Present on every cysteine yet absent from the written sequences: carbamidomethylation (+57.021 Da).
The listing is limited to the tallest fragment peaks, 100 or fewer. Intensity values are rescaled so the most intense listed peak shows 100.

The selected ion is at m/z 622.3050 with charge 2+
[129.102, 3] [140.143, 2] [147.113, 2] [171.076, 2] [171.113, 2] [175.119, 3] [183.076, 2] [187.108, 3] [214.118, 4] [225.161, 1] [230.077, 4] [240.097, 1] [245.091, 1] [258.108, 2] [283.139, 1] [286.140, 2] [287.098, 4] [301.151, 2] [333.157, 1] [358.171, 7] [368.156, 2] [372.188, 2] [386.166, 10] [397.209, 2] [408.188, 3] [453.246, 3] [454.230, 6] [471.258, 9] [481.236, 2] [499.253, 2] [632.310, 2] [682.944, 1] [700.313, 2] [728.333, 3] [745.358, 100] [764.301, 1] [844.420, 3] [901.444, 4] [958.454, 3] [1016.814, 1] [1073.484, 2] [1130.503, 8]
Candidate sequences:
- IGDGGVP[Oxidation]GQQGSR (strong)
Elemental formula: C49H82N18O20
Theoretical neutral mass: 1242.5953 Da
Error: +0.1 ppm
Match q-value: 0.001
Protein: Collagen alpha-1(IX) chain (zmp:0000000760, E7EXE7)
Residues: 529-541
Protein's organism: Danio rerio
Precursor neutral mass: 1242.595 Da
Assignments: 745.358: y7; 471.258: a6; 1130.503: y12; 901.444: y9; 214.118: internal-GGV; 230.077: internal-GDG; 287.098: internal-GDGG; 958.454: y10; 844.420: y8; 175.119: y1; 728.333: y7-17; 171.113: b2; 632.310: y6; 1073.484: y11; 499.253: b6; 286.140: b3; 171.076: internal-P[Oxidation]G; 481.236: b6-18

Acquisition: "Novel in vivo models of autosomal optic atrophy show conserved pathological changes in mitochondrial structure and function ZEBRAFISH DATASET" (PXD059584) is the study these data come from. Species: Danio rerio. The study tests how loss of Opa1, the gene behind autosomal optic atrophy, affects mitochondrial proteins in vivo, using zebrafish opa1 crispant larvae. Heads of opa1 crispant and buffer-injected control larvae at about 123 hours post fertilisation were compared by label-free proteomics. The sample: material: larval heads. The enzyme used for digestion was trypsin. Recorded on Q Exactive. Fragment peaks have been charge-reduced to 1+ wherever their charge could be determined.